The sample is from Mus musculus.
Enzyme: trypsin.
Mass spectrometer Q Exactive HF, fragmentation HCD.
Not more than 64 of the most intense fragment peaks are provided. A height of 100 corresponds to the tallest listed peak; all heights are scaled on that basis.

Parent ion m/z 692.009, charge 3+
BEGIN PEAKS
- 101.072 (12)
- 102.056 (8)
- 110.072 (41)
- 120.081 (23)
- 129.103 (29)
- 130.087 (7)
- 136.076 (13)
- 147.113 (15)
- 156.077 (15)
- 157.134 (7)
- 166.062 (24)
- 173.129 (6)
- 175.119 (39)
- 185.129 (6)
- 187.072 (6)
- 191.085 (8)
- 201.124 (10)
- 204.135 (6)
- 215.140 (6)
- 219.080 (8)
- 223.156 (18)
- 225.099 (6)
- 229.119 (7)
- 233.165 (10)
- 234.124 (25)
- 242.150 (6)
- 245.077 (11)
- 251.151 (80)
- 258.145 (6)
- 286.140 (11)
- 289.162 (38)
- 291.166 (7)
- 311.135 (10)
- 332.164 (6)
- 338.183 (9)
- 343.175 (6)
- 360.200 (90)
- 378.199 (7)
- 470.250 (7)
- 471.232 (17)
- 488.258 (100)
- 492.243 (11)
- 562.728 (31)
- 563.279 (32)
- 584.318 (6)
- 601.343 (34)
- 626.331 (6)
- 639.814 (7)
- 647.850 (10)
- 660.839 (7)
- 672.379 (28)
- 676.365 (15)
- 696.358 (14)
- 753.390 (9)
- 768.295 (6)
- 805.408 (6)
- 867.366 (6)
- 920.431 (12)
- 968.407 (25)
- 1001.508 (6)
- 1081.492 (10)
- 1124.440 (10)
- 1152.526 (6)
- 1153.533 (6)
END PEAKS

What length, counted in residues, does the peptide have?
A total of 18 residues.

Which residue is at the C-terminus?
R, that is, arginine.

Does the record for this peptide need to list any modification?
Yes. Modification entry: trioxidation on C12.

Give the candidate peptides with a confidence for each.
LHSSSLQFTLHC[Trioxidation]ALQANR (prob. 90%)

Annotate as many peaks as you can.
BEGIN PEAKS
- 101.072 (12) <Q immonium>
- 102.056 (8) <none>
- 110.072 (41) <H immonium>
- 120.081 (23) <F immonium>
- 129.103 (29) <none>
- 130.087 (7) <none>
- 136.076 (13) <none>
- 147.113 (15) <none>
- 156.077 (15) <none>
- 157.134 (7) <int. AL-CO>
- 166.062 (24) <none>
- 173.129 (6) <int. SL-CO>
- 175.119 (39) <y1>
- 185.129 (6) <int. AL>
- 187.072 (6) <none>
- 191.085 (8) <none>
- 201.124 (10) <int. SL>
- 204.135 (6) <none>
- 215.140 (6) <int. TL>
- 219.080 (8) <none>
- 223.156 (18) <a2>
- 225.099 (6) <int. HS>
- 229.119 (7) <none>
- 233.165 (10) <none>
- 234.124 (25) <none>
- 242.150 (6) <int. LQ>
- 245.077 (11) <none>
- 251.151 (80) <b2>
- 258.145 (6) <none>
- 286.140 (11) <none>
- 289.162 (38) <y2>
- 291.166 (7) <none>
- 311.135 (10) <none>
- 332.164 (6) <none>
- 338.183 (9) <b3>
- 343.175 (6) <y3-NH3>
- 360.200 (90) <y3>
- 378.199 (7) <none>
- 470.250 (7) <y4-H2O>
- 471.232 (17) <y4-NH3>
- 488.258 (100) <y4>
- 492.243 (11) <none>
- 562.728 (31) <none>
- 563.279 (32) <none>
- 584.318 (6) <y5-NH3>
- 601.343 (34) <y5>
- 626.331 (6) <b11(2+)>
- 639.814 (7) <none>
- 647.850 (10) <none>
- 660.839 (7) <none>
- 672.379 (28) <y6>
- 676.365 (15) <none>
- 696.358 (14) <none>
- 753.390 (9) <b7>
- 768.295 (6) <none>
- 805.408 (6) <none>
- 867.366 (6) <none>
- 920.431 (12) <none>
- 968.407 (25) <none>
- 1001.508 (6) <b9>
- 1081.492 (10) <none>
- 1124.440 (10) <none>
- 1152.526 (6) <none>
- 1153.533 (6) <none>
END PEAKS

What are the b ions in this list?
b2, b3, b7, b9 and b11.